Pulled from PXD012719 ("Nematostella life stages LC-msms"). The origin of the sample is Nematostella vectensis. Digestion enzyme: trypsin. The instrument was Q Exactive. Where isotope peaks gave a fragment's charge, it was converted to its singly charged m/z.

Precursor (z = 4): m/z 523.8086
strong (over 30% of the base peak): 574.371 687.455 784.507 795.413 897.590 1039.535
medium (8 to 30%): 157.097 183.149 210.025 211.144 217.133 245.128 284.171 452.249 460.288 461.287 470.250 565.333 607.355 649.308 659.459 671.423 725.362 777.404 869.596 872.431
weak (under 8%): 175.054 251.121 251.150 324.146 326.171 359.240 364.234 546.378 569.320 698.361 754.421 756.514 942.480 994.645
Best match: GVPILHIIPIPFPEVWHK
Confidence: 90%
PTMs: none
Elemental formula: C105H158N24O21
Mass error: +0.9 ppm
Explained intensity: 52%
Bond coverage: 8 of 17
Source protein: Glutaminyl-peptide cyclotransferase (NEMVEDRAFT_v1g12286, A7SRT3)
Protein positions: 249-266
Species: Nematostella vectensis
Order taken from the database: G1-V2, P3-I10, H17-K18
Identified fragments: y6 = 795.413, int PILHII = 687.455, y8 = 1039.535, int PILHI = 574.371, int PILH = 461.287, int PEVWH = 649.308, y6-H2O = 777.404, y2 = 284.171, y3 = 470.250, b2 = 157.097, y4 = 569.320, y7 = 942.480, y5 = 698.361, int ILH = 364.234, int PEV = 326.171